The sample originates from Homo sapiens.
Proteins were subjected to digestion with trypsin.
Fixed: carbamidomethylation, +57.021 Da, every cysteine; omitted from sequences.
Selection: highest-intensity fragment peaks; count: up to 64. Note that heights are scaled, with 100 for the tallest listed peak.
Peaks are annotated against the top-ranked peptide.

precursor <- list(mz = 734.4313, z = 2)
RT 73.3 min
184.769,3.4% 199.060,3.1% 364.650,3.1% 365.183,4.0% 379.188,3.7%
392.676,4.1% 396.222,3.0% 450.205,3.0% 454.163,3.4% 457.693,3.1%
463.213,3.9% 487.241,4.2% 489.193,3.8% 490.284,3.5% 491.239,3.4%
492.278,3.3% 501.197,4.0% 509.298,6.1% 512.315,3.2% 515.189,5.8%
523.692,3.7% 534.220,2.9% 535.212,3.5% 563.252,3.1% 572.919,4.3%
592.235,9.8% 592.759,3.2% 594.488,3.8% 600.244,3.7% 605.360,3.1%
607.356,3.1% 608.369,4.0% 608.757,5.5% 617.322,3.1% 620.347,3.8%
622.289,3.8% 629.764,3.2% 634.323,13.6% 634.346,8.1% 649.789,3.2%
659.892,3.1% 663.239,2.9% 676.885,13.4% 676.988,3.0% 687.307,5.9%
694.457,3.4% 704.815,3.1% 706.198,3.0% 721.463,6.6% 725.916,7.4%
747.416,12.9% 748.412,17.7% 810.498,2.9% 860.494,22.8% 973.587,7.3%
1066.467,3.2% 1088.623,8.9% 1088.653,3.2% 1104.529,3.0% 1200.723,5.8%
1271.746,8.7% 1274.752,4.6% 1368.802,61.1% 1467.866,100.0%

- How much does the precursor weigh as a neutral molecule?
  That works out to 1466.848 Da: (m/z − 1.00728) × 2.

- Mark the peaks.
  y5 at 634.323, y6 +I at 747.416, y7 +L at 860.494, y8 +L at 973.587, y10 +LN at 1200.723, y11 +A at 1271.746, y12 +P at 1368.802, b6 at 608.369, b7 +L at 721.463, precursor-NH3 2+ at 725.916, precursor at 1467.866, int. PALN at 396.222

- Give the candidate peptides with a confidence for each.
  VPALNLLICLVSR, probability 0.99

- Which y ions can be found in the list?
  y5, y6, y7, y8, y10, y11 and y12.

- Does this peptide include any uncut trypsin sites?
  No site was missed.